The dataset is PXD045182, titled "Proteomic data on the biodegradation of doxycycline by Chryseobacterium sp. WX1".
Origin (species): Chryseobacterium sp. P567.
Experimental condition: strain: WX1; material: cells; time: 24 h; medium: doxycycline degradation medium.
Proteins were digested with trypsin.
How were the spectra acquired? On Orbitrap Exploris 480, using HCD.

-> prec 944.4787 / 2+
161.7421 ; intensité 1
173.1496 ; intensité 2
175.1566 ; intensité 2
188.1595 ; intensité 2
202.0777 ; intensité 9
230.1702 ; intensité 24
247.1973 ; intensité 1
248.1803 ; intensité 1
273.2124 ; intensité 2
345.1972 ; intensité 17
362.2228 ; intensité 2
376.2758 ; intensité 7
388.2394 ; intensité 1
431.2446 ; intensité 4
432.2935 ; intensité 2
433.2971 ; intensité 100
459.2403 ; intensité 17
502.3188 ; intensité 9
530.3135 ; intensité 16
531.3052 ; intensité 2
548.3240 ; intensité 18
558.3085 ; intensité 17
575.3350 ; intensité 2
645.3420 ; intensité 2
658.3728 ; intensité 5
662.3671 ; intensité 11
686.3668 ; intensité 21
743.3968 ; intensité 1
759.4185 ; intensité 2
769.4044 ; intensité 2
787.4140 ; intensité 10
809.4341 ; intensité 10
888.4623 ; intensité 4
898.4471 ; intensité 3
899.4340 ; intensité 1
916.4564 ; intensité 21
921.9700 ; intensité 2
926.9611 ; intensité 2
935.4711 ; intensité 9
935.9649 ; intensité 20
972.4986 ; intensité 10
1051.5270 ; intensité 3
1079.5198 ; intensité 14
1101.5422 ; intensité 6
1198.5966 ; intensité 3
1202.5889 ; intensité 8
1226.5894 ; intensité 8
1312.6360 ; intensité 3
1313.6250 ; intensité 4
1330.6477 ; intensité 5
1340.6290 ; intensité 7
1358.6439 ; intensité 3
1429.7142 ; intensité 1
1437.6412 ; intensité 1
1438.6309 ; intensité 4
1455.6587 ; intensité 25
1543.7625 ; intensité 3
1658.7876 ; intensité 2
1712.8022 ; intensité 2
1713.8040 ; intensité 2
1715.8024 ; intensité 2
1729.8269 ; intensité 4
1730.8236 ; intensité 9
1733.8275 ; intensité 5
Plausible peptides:
1. (+229.16)-DNVQTEYFNN(+0.98)GK(+229.16): confident
Mods: a TMT 6/10/11-plex tag on the N-terminus, deamidation on N10 and a TMT 6/10/11-plex tag on K12 | Formula: C77[13C]8H128N18[15N]2O28 | Calculated mass: 1886.9416 Da | Mass error: +0.7 ppm | Order not fixed by the main ion series: none
Fragment matches: 230.1702 whole tag, 345.1972 b(1), 376.2758 y(1), 431.2446 a(2), 433.2971 y(2), 459.2403 b(2), 530.3135 a(3), 548.3240 y(3), 558.3085 b(3), 645.3420 y(4)-NH3, 658.3728 a(4), 662.3671 y(4), 686.3668 b(4), 759.4185 a(5), 769.4044 b(5)-H2O, 787.4140 b(5), 809.4341 y(5), 888.4623 a(6), 898.4471 b(6)-H2O, 899.4340 b(6)-NH3, 916.4564 b(6), 935.4711 prec-H2O 2+, 935.9649 prec-NH3 2+, 972.4986 y(6), 1051.5270 a(7), 1079.5198 b(7), 1101.5422 y(7), 1198.5966 a(8), 1202.5889 y(8), 1226.5894 b(8), 1312.6360 y(9)-H2O, 1313.6250 y(9)-NH3, 1330.6477 y(9), 1340.6290 b(9), 1429.7142 y(10), 1437.6412 b(10)-H2O, 1438.6309 b(10)-NH3, 1455.6587 b(10), 1543.7625 y(11)